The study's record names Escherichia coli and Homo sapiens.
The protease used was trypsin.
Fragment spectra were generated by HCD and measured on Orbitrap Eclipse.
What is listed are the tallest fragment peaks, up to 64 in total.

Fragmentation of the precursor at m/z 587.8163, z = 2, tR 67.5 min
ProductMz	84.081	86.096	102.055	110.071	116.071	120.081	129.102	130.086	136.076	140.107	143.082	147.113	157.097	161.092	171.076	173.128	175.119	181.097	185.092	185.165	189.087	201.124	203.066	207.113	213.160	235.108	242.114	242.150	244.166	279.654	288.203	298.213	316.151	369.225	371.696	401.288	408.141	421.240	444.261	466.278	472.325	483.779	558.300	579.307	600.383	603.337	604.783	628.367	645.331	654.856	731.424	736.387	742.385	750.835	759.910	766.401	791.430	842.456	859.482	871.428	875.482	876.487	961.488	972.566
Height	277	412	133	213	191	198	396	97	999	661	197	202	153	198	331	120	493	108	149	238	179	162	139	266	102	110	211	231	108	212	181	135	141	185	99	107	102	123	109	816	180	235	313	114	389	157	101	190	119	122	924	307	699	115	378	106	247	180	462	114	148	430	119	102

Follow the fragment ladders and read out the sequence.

The precursor sits at m/z 587.8163 with charge 2+, so the neutral mass is 1173.618 Da.

From the C-terminus, the y series, with water plus one proton (19.018) as its origin:
y1 175.119: +156.101 = R
y2 288.203: +113.084 = L/I
y? 472.325: +184.122 = a gap that could be A + L/I
y? 600.383: +128.058 = Q
y? 731.424: +131.041 = M
y? 859.482: +128.058 = Q
y? 972.566: +113.084 = L/I
Going from the last y ion to the whole peptide (MH+): 202.06 = a gap that could be A + M, or D + S

Start at 1.007 (a proton) and follow the b series from the N-terminus:
b2 203.066: +202.059 = a gap that could be A + M, or D + S
b3 316.151: +113.085 = L/I

Sequence with mass gaps: <gap 202.059>LQMQ<gap 184.122>LR. L = Leu or Ile.

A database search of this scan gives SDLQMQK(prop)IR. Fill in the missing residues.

SD weighs 202.059, for the gap of 202.059.
K(prop) weighs 184.121, for the gap of 184.122.
Whole peptide: calculated 1173.618 Da, measured 1173.618.

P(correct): 90%
Peak assignments: {"731.424": "y5", "175.119": "y1", "859.482": "y6", "86.096": "imm L/I", "600.383": "y4", "288.203": "y2", "472.325": "y3", "842.456": "y6-17", "316.151": "b3", "203.066": "b2", "579.307": "prec-17^2", "972.566": "y7"}